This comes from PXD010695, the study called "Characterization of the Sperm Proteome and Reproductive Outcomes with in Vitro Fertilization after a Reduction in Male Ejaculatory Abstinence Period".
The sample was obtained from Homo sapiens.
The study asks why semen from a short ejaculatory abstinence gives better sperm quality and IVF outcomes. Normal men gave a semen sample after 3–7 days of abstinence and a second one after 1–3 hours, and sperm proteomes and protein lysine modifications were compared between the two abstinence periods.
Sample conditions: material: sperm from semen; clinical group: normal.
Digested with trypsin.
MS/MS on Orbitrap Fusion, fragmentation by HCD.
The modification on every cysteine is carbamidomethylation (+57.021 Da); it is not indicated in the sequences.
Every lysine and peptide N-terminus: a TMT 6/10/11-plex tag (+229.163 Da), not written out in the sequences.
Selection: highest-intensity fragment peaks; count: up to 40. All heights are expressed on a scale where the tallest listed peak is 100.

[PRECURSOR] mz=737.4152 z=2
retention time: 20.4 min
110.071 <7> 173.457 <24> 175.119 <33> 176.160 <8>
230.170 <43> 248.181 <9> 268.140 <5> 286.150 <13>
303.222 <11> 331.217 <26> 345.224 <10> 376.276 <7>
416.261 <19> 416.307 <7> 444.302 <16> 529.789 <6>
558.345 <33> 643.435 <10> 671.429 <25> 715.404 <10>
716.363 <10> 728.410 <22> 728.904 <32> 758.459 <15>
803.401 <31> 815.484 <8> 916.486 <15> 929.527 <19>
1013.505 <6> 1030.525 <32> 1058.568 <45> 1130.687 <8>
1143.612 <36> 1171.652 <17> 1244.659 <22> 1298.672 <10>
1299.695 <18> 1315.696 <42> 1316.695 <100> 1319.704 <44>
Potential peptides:
- TLNISGNEIQR, probability 99%
Modified residues: only the fixed ones
Elemental formula: C59[13C]4H109N18[15N]O21
Theoretical neutral mass: 1472.8150 Da
Bond coverage: 10 of 10
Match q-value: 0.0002
Measured neutral mass: 1472.816 Da
Order not shown by the fragments: none
What each peak is:
y1 175.119
cleaved tag 230.170
y2-NH3 286.150
a1 303.222
b1 331.217
y3 416.261
a2 416.307
b2 444.302
b3 558.345
a4 643.435
b4 671.429
y6 716.363
precursor-H2O^2+ 728.410
precursor-NH3^2+ 728.904
b5 758.459
y7 803.401
b6 815.484
y8 916.486
b7 929.527
y9-NH3 1013.505
y9 1030.525
b8 1058.568
y10 1143.612
b9 1171.652